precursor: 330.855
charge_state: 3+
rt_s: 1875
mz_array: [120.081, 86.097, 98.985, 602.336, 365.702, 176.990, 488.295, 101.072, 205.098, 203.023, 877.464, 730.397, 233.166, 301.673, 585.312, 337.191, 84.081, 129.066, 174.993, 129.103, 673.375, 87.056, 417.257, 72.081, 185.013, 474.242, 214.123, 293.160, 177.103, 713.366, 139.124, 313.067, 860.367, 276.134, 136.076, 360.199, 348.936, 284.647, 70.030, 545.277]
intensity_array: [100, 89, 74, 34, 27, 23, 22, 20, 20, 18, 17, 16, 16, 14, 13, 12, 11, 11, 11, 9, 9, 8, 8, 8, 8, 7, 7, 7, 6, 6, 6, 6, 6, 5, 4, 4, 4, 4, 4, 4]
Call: LFGANANRK
Assignment confidence: confident
Modified residues: none | Calculated mass: 989.5407 Da | Cleavages seen: 6 of 8 | Protein: V-type proton ATPase subunit E 1 (ATP6V1E1, P36543) | Residues: 215-223 | Protein's organism: Homo sapiens | Precursor neutral mass: 989.543 Da | Stretches of unproven order: N7-K9
Ion assignments: {"Imm-K-NH3": 84.08, "Imm-L/I": 86.10, "Imm-N": 87.06, "internal-GA-CO": 101.07, "Imm-F": 120.08, "internal-GA": 129.07, "y1-H2O": 129.10, "internal-FG-CO": 177.10, "internal-FG": 205.10, "a2": 233.17, "internal-FGA": 276.13, "y5-NH3²⁺": 293.16, "y5²⁺": 301.67, "y6²⁺": 337.19, "y7²⁺": 365.70, "y3": 417.26, "y4": 488.30, "y5-NH3": 585.31, "y5": 602.34, "y6": 673.38, "y7-NH3": 713.37, "y7": 730.40, "y8": 877.46}

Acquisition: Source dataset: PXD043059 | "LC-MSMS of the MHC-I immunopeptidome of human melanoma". Source species: Homo sapiens. Recorded for this sample: extract: MHC class I immunoprecipitated peptides. No digest: the peptides were measured without adding a protease. Tandem mass spectra were obtained on orbitrap.